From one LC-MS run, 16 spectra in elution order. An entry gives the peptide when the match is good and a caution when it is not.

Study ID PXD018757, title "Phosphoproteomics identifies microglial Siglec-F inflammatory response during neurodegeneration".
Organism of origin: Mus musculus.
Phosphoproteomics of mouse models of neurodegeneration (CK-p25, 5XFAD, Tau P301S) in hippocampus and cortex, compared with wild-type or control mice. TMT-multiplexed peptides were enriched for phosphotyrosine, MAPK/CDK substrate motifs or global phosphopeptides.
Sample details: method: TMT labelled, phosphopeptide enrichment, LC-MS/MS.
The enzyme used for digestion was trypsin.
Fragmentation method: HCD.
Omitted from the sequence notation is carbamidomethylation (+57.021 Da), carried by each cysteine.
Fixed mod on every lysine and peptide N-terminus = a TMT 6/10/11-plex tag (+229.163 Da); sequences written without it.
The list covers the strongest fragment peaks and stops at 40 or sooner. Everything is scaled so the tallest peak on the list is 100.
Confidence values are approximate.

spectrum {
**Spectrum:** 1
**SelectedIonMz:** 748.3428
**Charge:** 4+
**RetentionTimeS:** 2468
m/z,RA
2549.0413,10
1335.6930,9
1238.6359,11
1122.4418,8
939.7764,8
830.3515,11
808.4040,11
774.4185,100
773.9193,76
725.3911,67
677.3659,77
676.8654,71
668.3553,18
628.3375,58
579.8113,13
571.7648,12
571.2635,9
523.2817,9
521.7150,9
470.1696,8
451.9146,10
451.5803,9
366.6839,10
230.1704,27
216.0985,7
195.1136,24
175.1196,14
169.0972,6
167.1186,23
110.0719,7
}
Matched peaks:
immonium H	110.07
PP-CO internal	167.12
AP internal	169.10
y1	175.12
PP internal	195.11
NT internal	216.10
cleaved tag	230.17
y12 3+	451.58
y12 3+ iso1	451.91
b3-H3PO4	523.28
y10 2+	579.81
y11 2+	628.34
y12-NH3 2+	668.36
y12 2+	676.87
y12 2+ iso1	677.37
y13 2+	725.39
y14 2+	773.92
y14 2+ iso1	774.42
y7	808.40
y11-NH3	1238.64
y12-NH3	1335.69
Proposed peptide: S(ph)HSGTS(ph)PDNTAPPPPPPRPQPSHSR
ID confidence: 50%
Other possibilities: S(ph)HSGT(ph)SPDNTAPPPPPPRPQPSHSR - 15%; SHS(ph)GTS(ph)PDNTAPPPPPPRPQPSHSR - 10%; S(ph)HSGTSPDNT(ph)APPPPPPRPQPSHSR - 5%; something else - 20%

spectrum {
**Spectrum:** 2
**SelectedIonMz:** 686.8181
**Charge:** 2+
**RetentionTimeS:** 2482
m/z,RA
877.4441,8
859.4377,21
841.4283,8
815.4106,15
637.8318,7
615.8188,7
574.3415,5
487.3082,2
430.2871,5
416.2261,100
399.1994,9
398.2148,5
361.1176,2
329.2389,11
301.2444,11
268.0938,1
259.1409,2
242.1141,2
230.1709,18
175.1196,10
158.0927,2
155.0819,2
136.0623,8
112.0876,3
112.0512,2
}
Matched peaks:
immonium R-NH3	112.09
PG internal	155.08
y1-NH3	158.09
y1	175.12
cleaved tag	230.17
PGS internal	242.11
a1	301.24
b1	329.24
y4-H2O	398.21
y4-NH3	399.20
y4	416.23
b2	430.29
b3	487.31
b4	574.34
prec-H3PO4 2+	637.83
b7-H3PO4	859.44
Proposed peptide: VTGSTS(ph)DPGSR
ID confidence: 60%
Other possibilities: VTGST(ph)SDPGSR - 35%

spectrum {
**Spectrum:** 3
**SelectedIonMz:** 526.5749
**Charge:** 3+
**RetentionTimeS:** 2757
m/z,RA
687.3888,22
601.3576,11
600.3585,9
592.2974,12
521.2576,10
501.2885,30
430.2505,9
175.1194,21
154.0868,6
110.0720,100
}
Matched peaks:
immonium H	110.07
y1	175.12
b2	430.25
b3	501.29
b4	600.36
b5	687.39
Proposed peptide: EAAVSHAGS(ph)M(ox)HR
ID confidence: 85%
Other possibilities: something else - 15%

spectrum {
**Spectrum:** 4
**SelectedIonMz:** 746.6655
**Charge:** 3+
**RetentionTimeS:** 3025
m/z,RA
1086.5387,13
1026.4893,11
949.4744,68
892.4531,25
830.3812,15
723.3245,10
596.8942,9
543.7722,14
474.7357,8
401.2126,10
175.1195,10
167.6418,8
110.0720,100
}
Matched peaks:
immonium H	110.07
y1	175.12
y3	401.21
y10 2+	543.77
b8-H3PO4	830.38
y8	892.45
y9	949.47
y10	1086.54
Proposed peptide: GGSGGS(ph)TDSHHGGASYIPER
ID confidence: 30%
Other possibilities: GGS(ph)GGSTDSHHGGASYIPER - 25%; GGSGGST(ph)DSHHGGASYIPER - 25%; GGSGGSTDS(ph)HHGGASYIPER - 5%

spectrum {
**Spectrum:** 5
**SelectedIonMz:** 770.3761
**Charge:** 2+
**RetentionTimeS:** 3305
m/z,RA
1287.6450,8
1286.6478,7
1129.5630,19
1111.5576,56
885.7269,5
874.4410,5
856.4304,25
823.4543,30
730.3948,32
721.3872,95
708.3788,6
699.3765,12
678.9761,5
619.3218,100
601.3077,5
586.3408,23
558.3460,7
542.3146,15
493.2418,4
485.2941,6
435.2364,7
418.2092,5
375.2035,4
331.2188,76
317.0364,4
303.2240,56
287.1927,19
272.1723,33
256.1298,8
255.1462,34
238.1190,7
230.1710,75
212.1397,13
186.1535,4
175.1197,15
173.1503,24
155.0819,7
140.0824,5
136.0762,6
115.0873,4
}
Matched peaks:
immonium Y	136.08
PG internal	155.08
y1	175.12
cleaved tag	230.17
PGT-H2O internal	238.12
y2-NH3	255.15
PGT internal	256.13
y2	272.17
a1	303.22
b1	331.22
y3-NH3	418.21
y3	435.24
b3	485.29
a4	558.35
b4	586.34
y5-H2O	601.31
y5	619.32
prec-H3PO4 2+	721.39
b7-H3PO4	823.45
y8-H3PO4	856.43
y11-H3PO4	1111.56
Proposed peptide: TPGTPGT(ph)PSYPR
ID confidence: 95%

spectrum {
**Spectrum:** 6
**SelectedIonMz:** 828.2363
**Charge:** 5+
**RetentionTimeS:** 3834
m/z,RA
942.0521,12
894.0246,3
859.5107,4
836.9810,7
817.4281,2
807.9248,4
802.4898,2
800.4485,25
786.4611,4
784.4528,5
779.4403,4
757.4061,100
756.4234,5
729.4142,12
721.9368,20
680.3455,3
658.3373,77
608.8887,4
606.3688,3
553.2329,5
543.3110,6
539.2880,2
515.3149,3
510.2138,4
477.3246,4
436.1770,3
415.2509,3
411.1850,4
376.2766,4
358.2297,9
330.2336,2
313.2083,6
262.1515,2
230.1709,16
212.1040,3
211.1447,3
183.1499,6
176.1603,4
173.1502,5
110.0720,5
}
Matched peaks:
immonium H	110.07
cleaved tag	230.17
y1	376.28
b1	411.19
y2	477.32
y3	606.37
y7 2+	608.89
y9 2+	721.94
y10 2+	786.46
y5	802.49
b11-H3PO4 2+	807.92
y11 2+	836.98
y6	859.51
y13 2+	942.05
Proposed peptide: T(ph)PNHDGGKHTEPNETTPLTEPEKGPVETK
ID confidence: 90%

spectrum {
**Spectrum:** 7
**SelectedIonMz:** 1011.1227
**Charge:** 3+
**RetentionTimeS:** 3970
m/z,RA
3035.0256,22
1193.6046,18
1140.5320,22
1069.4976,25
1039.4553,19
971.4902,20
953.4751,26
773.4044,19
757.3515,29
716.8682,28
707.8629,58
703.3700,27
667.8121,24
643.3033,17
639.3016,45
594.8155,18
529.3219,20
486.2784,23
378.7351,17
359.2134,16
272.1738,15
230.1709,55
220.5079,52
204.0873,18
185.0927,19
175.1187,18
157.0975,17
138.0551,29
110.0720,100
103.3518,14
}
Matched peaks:
immonium H	110.07
y1	175.12
cleaved tag	230.17
b1	359.21
b3	529.32
b10 2+	639.30
b11 2+	667.81
y9	953.48
b8	1069.50
b9	1140.53
Proposed peptide: ELGHCGGEAHGPGPSS(ph)PAASSSSPYLGR
ID confidence: 45%
Other possibilities: ELGHCGGEAHGPGPS(ph)SPAASSSSPYLGR - 30%; ELGHCGGEAHGPGPSSPAASSSS(ph)PYLGR - 5%; something else - 20%

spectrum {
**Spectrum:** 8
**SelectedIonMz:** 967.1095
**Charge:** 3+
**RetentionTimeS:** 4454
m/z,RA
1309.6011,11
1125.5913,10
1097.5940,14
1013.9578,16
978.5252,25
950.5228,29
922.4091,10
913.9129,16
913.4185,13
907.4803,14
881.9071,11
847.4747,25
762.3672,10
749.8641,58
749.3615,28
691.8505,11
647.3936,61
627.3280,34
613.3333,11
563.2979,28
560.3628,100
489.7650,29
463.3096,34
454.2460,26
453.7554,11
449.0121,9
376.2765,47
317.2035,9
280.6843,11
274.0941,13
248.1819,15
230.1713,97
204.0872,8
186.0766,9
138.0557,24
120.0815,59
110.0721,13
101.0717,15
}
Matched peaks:
immonium Q	101.07
immonium F	120.08
cleaved tag	230.17
y3 2+	280.68
y1	376.28
b6 2+	454.25
y2	463.31
b7 2+	489.77
y3	560.36
b8 2+	563.30
b9 2+	627.33
y4	647.39
b10 2+	691.85
b11 2+	749.36
y6	847.47
b6	907.48
b15-H3PO4 2+	913.42
b15-H3PO4 2+ iso1	913.91
a7	950.52
b7	978.53
a8	1097.59
b8	1125.59
Proposed peptide: RTEGYAAFQEDSS(ph)GDEAESPSK
ID confidence: 50%
Other possibilities: RTEGYAAFQEDS(ph)SGDEAESPSK - 45%

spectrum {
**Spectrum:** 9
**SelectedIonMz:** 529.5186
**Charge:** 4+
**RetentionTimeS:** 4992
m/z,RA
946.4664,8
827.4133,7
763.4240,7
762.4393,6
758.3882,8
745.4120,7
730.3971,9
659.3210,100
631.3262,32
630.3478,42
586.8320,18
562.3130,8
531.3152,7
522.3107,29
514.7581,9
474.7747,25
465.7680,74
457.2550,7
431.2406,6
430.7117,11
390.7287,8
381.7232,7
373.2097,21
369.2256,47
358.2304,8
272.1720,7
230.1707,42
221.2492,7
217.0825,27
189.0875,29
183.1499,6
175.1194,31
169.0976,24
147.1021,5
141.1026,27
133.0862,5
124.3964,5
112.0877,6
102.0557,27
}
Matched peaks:
immonium E	102.06
immonium R-NH3	112.09
PA-CO internal	141.10
PA internal	169.10
y1	175.12
SE-CO internal	189.09
SE internal	217.08
cleaved tag	230.17
y2	272.17
b2	358.23
y3	369.23
y7-H3PO4 2+	381.72
y7 2+	430.71
y9-H3PO4 2+	465.77
y9 2+	514.76
y10-H3PO4 2+	522.31
y11-H3PO4 2+	586.83
y12-H3PO4 2+	630.35
a5	631.33
b5	659.32
a6	730.40
b6	758.39
y7-H3PO4	762.44
b7-H2O	827.41
Proposed peptide: GAGDEVSELPAPARS(ph)PPR
ID confidence: 99%

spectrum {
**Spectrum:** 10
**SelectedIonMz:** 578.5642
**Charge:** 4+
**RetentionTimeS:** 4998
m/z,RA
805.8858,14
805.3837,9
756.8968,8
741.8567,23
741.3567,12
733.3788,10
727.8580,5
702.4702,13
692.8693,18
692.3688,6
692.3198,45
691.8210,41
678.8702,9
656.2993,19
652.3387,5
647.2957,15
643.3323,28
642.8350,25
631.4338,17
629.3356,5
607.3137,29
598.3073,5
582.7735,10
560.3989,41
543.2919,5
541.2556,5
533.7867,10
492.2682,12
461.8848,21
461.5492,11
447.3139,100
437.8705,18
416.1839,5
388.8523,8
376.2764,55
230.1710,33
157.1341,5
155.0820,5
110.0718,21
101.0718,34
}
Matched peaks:
immonium Q	101.07
immonium H	110.07
cleaved tag	230.17
y1	376.28
b4 2+	416.18
b8 3+	437.87
y2	447.31
b9 3+	461.55
b6-H3PO4 2+	492.27
b6 2+	541.26
y3	560.40
b7-H2O 2+	582.77
b8-H3PO4 2+	607.31
y4	631.43
b9-H3PO4 2+	642.84
b9-H3PO4 2+ iso1	643.33
b8-H2O 2+	647.30
b8 2+	656.30
b9 2+	691.82
b9 2+ iso1	692.32
b10-H3PO4 2+	692.37
y5	702.47
b4-H3PO4	733.38
b10 2+	741.36
b11 2+	805.38
b11 2+ iso1	805.89
Proposed peptide: YRS(ph)DIHTEAVQAALAK
ID confidence: 99%

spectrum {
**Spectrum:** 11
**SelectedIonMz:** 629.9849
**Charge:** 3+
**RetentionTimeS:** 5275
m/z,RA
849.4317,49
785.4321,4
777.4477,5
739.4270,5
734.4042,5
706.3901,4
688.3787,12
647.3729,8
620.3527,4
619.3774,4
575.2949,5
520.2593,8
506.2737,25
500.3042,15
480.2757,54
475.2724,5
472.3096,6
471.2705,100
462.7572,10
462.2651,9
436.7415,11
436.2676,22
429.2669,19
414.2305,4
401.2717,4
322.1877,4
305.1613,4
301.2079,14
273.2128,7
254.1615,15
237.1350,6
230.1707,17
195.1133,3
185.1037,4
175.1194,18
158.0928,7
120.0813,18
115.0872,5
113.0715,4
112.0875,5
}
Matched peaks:
immonium R-NH3	112.09
immonium F	120.08
y1-NH3	158.09
y1	175.12
cleaved tag	230.17
PR internal	254.16
a1	273.21
b1	301.21
y2-NH3	305.16
y2	322.19
a2	401.27
b2	429.27
y8-H3PO4 2+	471.27
a3	472.31
b3	500.30
y4	506.27
y8 2+	520.26
y5-H3PO4	575.29
a4	619.38
b4	647.37
y6-H3PO4	688.38
b5	734.40
b6	849.43
Proposed peptide: AQAFSDPRLS(ph)PSFR
ID confidence: 98%

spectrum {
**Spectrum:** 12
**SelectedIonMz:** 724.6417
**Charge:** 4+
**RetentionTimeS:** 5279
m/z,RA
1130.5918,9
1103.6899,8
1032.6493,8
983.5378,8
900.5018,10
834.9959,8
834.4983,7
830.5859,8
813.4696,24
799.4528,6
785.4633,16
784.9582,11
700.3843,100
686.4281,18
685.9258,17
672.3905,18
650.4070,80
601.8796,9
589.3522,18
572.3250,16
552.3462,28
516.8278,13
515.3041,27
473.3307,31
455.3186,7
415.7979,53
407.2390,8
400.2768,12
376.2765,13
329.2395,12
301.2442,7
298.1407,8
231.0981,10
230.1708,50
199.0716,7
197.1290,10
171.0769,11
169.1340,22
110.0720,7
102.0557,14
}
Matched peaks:
immonium E	102.06
PV-CO internal	169.13
PV internal	197.13
cleaved tag	230.17
TE internal	231.10
EAP internal	298.14
a1	301.24
b1	329.24
y1	376.28
b2	400.28
y3 2+	415.80
y2-H2O	455.32
y2	473.33
b3	515.30
y5 2+	516.83
y6 2+	552.35
b4	572.33
y7 2+	601.88
y8 2+	650.41
a5	672.39
y9 2+	685.93
y9 2+ iso1	686.43
b5	700.38
y11-H3PO4 2+	784.96
y11-H3PO4 2+ iso1	785.46
b6	813.47
y3	830.59
y12-H3PO4 2+	834.50
y12-H3PO4 2+ iso1	835.00
b7	900.50
b8-H2O	983.54
y5	1032.65
y6	1103.69
b9	1130.59
Proposed peptide: VADGQISTEVS(ph)EAPVASDKPK
ID confidence: 99%

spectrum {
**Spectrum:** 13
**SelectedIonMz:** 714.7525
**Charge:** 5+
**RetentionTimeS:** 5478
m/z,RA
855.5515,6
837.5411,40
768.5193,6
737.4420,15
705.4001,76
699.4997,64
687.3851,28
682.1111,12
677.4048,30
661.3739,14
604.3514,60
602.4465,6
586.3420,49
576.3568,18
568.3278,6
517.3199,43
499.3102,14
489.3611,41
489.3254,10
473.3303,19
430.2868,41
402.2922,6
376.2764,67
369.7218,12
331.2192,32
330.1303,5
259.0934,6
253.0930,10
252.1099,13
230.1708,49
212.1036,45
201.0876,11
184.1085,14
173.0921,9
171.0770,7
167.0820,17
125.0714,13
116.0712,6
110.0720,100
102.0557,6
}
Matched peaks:
immonium E	102.06
immonium H	110.07
TA internal	173.09
PN-CO internal	184.11
AE internal	201.09
PN internal	212.10
cleaved tag	230.17
HN internal	252.11
HD internal	253.09
EE internal	259.09
AEE internal	330.13
b1	331.22
y1	376.28
a2	402.29
b2	430.29
a3	489.33
y2	489.36
b3-H2O	499.31
b3	517.32
a4	576.36
b4-H2O	586.34
y3	602.45
b4	604.35
a5	677.40
b5-H2O	687.39
y4	699.50
b5	705.40
y5-H3PO4	768.52
y6-H3PO4	855.55
Proposed peptide: TVSSTPNSTAEEEAHDLTEHHNSS(ph)PLLK
ID confidence: 80%
Other possibilities: TVSSTPNSTAEEEAHDLTEHHNS(ph)SPLLK - 5%; something else - 15%

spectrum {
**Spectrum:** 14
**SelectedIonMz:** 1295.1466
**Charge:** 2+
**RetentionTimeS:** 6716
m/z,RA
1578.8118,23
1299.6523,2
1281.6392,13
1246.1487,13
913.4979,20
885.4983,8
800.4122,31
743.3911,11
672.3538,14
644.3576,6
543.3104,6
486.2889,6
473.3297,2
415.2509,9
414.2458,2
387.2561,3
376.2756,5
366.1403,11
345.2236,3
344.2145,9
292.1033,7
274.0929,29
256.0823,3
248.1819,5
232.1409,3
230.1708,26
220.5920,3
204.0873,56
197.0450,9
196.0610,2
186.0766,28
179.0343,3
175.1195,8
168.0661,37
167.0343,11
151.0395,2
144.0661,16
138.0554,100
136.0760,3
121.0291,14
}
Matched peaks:
y1	175.12
cleaved tag	230.17
y2	232.14
b1	344.21
y3	345.22
a2	387.26
y4-H3PO4	414.25
b2	415.25
b3	486.29
b4	543.31
a5	644.36
b5	672.35
b6	743.39
b7	800.41
a8	885.50
b8	913.50
prec-H3PO4 2+	1246.15
y14-H3PO4	1281.64
y17-H3PO4	1578.81
Proposed peptide: NAAGEAGLPVTPGSGPWGSAAS(ph)LGR
ID confidence: 45%
Other possibilities: NAAGEAGLPVT(ph)PGSGPWGSAASLGR - 40%; NAAGEAGLPVTPGSGPWGS(ph)AASLGR - 10%; NAAGEAGLPVTPGS(ph)GPWGSAASLGR - 5%

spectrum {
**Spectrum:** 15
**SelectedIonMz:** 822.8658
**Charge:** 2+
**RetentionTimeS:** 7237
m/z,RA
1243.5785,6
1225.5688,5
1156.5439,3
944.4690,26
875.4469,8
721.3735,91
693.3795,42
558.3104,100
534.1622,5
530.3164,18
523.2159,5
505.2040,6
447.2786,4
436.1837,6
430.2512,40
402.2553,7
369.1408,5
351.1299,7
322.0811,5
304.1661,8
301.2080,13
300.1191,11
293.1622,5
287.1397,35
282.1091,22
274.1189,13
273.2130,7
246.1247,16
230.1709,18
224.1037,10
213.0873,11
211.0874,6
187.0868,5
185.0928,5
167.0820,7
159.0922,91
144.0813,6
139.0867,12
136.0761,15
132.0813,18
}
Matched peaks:
immonium Y	136.08
immonium W	159.09
PD-CO internal	185.09
PD internal	213.09
cleaved tag	230.17
SW-CO internal	246.12
a1	273.21
SW internal	274.12
PDS-H2O internal	282.11
PDS internal	300.12
b1	301.21
y2	304.17
PGS(ph) internal	322.08
a2	402.26
b2	430.25
a3	530.32
PGS(ph)PD internal	534.16
b3	558.31
a4	693.38
b4	721.37
b6	875.45
b7-H3PO4	944.47
b9-H3PO4	1156.54
b10-H3PO4	1243.58
Proposed peptide: AEQYPGS(ph)PDSWV
ID confidence: 95%

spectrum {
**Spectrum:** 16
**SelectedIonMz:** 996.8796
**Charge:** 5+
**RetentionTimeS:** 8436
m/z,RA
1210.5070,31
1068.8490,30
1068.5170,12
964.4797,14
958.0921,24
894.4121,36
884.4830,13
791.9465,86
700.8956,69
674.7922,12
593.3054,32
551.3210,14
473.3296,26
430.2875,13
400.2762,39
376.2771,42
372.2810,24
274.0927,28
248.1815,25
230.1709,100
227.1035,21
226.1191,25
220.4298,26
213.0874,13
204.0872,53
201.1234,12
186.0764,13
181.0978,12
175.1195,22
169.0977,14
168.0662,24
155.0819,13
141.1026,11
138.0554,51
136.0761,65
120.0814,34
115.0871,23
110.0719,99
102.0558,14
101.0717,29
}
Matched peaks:
immonium E	102.06
immonium H	110.07
immonium F	120.08
immonium Y	136.08
y1	175.12
PD internal	213.09
cleaved tag	230.17
a2	372.28
b2	400.28
y5	593.31
b10 2+	700.90
b12-H3PO4 2+	791.95
y7	894.41
y10	1210.51
Proposed peptide: GLPSAGSKEDVT(ph)PPLS(ph)PDDLKYIEEFHSNDWDYASPR
ID confidence: 35%
Other possibilities: GLPS(ph)AGSKEDVTPPLS(ph)PDDLKYIEEFHSNDWDYASPR - 5%; GLPSAGSKEDVT(ph)PPLSPDDLKY(ph)IEEFHSNDWDYASPR - 5%; something else - 55%